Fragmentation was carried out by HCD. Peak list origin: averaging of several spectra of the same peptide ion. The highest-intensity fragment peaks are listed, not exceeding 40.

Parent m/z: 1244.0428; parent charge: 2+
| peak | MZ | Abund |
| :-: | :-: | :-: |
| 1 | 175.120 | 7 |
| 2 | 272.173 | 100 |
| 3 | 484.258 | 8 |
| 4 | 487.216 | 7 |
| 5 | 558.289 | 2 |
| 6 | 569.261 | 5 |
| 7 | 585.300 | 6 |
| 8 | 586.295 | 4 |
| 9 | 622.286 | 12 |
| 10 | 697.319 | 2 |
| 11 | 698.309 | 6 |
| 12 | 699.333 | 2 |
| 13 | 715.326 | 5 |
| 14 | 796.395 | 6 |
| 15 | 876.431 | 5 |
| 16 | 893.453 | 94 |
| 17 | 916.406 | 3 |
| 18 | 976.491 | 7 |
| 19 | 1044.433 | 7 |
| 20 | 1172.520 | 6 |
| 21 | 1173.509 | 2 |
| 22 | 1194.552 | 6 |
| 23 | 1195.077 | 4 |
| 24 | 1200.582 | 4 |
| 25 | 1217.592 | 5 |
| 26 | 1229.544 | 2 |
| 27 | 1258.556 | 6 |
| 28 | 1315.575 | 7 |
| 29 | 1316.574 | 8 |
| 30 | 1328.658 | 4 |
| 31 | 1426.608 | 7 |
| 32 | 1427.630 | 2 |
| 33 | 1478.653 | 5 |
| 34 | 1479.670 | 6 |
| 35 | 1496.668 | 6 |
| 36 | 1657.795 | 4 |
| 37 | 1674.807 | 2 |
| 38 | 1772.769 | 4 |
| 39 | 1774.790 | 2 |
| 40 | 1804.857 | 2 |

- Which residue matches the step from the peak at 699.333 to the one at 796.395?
  Difference 97.062, in line with proline (P) (residue mass 97.053).

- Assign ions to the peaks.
  y1 175.12
y2 272.17
y4 484.26
y5 585.30
y6 699.33
y7 796.40
y8 893.45
y11 1258.56
y12 1315.58
y17 1772.77
b6 586.30
b7 715.33
b10 916.41
b12 1172.52
b13 1229.54
y8-17 876.43
y9-98 976.49
y12-98 1217.59
y13-17 1426.61
y17-98 1674.81
b6-17 569.26
b7-18 697.32
b7-17 698.31
b16-98 1496.67
b19-98 1804.86
a6 558.29
prec-98^2+ 1195.08
internal PPNTPD 622.29
b12 isotope 1173.51
y12 isotope 1316.57
y13-17 isotope 1427.63

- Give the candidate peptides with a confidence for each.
  VDGSNLEGGSQQGPST(+79.97)PPNTPDPR (prob. 0.90); alternatively VDGSNLEGGSQQGPS(+79.97)TPPNTPDPR (prob. 0.10)
The doubt is over which residue is modified.

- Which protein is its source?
  Myozenin-2 (Myoz2, Q9JJW5), residues 92 to 115.

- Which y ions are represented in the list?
  y1, y2, y4, y5, y6, y7, y8, y11, y12 and y17.

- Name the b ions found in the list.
  b6, b7, b10, b12 and b13.

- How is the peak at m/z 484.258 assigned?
  The m/z 484.258 peak is y4, meaning the last 4 residues (PDPR), charge 1+.